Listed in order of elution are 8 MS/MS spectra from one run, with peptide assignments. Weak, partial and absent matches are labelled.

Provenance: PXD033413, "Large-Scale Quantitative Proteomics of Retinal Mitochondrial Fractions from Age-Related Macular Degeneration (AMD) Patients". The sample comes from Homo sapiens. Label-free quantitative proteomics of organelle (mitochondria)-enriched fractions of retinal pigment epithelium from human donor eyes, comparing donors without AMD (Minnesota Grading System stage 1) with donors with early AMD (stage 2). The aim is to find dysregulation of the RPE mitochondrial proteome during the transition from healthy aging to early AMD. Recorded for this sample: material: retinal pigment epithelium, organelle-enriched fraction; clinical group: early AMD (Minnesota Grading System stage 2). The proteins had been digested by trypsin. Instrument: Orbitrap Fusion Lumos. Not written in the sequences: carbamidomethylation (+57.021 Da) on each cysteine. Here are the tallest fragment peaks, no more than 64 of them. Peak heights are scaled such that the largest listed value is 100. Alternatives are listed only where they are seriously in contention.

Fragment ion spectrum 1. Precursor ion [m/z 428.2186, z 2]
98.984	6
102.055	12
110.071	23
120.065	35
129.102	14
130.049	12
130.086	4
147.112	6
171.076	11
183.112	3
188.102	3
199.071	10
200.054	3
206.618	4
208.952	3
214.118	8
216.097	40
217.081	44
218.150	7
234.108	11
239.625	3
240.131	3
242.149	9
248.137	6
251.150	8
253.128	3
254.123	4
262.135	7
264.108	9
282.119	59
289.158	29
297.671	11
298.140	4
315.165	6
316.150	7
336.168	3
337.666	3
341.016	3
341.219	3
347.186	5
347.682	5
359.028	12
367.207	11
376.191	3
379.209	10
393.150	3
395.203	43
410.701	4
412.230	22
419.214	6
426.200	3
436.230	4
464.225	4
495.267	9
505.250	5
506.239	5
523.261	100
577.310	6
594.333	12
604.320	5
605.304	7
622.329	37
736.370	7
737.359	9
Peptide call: SGHLQVNT
Confidence in the match: 98%
Elemental formula: C35H58N12O13 | Bond coverage: 5 of 7 | Protein's organism: Homo sapiens
Fragment ions:
102.06  y1-H2O
110.07  Imm-H
120.07  y1
214.12  VN internal
216.10  y2-H2O
217.08  y2-NH3
234.11  y2
242.15  LQ internal
251.15  HL internal
253.13  b5-H2O²⁺
254.12  a3
262.14  b5²⁺
264.11  b3-H2O
282.12  b3
315.17  y3-H2O
316.15  y3-NH3
341.22  LQV internal
347.19  y6-H2O²⁺
347.68  y6-NH3²⁺
367.21  a4
376.19  y7-NH3²⁺
379.21  HLQ internal
395.20  b4
419.21  prec-H2O²⁺
436.23  GHLQ internal
495.27  a5
505.25  b5-H2O
506.24  b5-NH3
523.26  b5
594.33  a6
604.32  b6-H2O
605.30  b6-NH3
622.33  b6
736.37  b7

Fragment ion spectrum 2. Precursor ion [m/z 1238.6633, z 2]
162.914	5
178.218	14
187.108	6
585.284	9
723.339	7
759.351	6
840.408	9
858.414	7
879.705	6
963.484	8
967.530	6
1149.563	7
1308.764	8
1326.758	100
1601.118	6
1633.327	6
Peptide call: QMDKLDPLAHPLLQWIISSNR isolated at M+1
Confidence in the match: 60%
Fragment ions:
1149.56  b10
1308.76  y11-H2O
1326.76  y11

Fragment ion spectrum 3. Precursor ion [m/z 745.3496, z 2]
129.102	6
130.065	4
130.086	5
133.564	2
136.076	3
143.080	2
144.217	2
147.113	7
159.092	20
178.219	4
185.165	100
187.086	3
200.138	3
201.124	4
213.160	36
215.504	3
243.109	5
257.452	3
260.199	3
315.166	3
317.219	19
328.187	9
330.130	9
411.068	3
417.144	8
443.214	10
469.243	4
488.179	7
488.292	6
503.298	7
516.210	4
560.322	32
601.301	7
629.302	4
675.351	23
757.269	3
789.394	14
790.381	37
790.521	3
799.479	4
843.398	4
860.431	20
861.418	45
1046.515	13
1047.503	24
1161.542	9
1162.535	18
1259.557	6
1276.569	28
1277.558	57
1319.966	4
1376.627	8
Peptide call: IVDDWAN[Deamidated]DGWGLK
Confidence in the match: 98%
Elemental formula: C68H96N16O22 | Bond coverage: 12 of 12 | Protein's organism: Homo sapiens
Fragment ions:
129.10  y1-H2O
130.09  y1-NH3
147.11  y1
159.09  Imm-W
185.17  a2
213.16  b2
260.20  y2
317.22  y3
328.19  b3
330.13  VDD internal
417.14  DDW internal
443.21  b4
488.18  DDWA internal
503.30  y4
516.21  VDDW internal
560.32  y5
601.30  a5
629.30  b5
675.35  y6
790.38  y7
843.40  y8-H2O
861.42  y8
1047.50  y9
1162.54  y10
1259.56  y11-H2O
1277.56  y11
1376.63  y12

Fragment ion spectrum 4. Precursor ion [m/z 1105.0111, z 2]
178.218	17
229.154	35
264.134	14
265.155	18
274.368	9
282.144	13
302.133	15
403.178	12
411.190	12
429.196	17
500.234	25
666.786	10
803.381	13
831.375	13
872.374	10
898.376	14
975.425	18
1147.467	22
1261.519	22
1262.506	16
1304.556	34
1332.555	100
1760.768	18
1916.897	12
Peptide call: RMDGGSGGLGSGDNAPTTEALFV
Confidence in the match: 90%
Elemental formula: C91H145N27O35S | Bond coverage: 8 of 22 | Protein's organism: Homo sapiens
Fragment ions:
265.16  y2
302.13  TEA internal
403.18  b3
429.20  PTTE internal
500.23  PTTEA internal
666.79  b15²⁺
803.38  a9
831.38  b9
872.37  b19-NH3²⁺
975.43  b11
1147.47  b13
1261.52  b14
1304.56  a15
1332.56  b15
1760.77  b19

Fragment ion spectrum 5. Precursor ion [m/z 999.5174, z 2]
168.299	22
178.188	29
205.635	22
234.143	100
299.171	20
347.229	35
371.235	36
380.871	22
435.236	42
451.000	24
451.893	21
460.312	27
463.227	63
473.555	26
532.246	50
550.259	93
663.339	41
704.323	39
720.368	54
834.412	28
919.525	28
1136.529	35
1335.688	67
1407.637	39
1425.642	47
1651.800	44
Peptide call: unknown

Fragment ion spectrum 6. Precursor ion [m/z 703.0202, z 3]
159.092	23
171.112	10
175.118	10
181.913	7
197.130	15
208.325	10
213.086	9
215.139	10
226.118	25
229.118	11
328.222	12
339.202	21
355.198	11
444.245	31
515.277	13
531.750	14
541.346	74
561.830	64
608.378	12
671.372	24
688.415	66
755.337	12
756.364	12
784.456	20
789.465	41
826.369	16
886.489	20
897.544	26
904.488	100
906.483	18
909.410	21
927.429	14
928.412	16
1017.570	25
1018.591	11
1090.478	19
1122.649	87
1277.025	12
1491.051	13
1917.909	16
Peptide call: APDELHYTYLDTFGRPVI
Confidence in the match: 90%
Elemental formula: C98H143N23O29 | Bond coverage: 8 of 17 | Protein's organism: Homo sapiens
Fragment ions:
197.13  PV internal
213.09  PD internal
229.12  LD internal
328.22  y3
541.35  y5
688.42  y6
755.34  PDELHY internal
789.47  y7
826.37  b7
886.49  y8-H2O
904.49  y8
909.41  b8-H2O
927.43  b8
1017.57  y9
1090.48  b9

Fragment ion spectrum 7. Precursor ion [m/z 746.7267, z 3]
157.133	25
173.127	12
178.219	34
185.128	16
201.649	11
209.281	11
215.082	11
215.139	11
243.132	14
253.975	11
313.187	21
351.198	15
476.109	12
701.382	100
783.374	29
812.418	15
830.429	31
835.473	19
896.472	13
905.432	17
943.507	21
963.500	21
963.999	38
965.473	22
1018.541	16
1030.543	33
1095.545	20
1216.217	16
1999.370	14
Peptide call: ALQPPNTLMELSLEPADSLAK
Confidence in the match: 90%
Elemental formula: C98H164N24O33S | Bond coverage: 8 of 20 | Protein's organism: Homo sapiens
Fragment ions:
157.13  a2
185.13  b2
215.14  TL internal
243.13  EL internal
313.19  b3
351.20  y7²⁺
701.38  y7
812.42  y8-H2O
830.43  y8
835.47  b8
943.51  y9
963.50  y18²⁺
964.00  y18²⁺ iso1
1030.54  y10
1095.55  b10

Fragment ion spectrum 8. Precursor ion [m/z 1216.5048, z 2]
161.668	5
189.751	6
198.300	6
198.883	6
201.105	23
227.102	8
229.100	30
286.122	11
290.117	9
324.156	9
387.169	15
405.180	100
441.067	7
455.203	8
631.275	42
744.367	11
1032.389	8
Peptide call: VDSDDQWGEYSCVFLPEPMGT
Confidence in the match: 60%
Fragment ions:
201.11  PM-CO internal
227.10  PE internal
229.10  PM internal
286.12  PMG internal
290.12  y3-H2O
324.16  PEP internal
387.17  y4-H2O
405.18  y4
631.28  y6
744.37  y7
1032.39  b9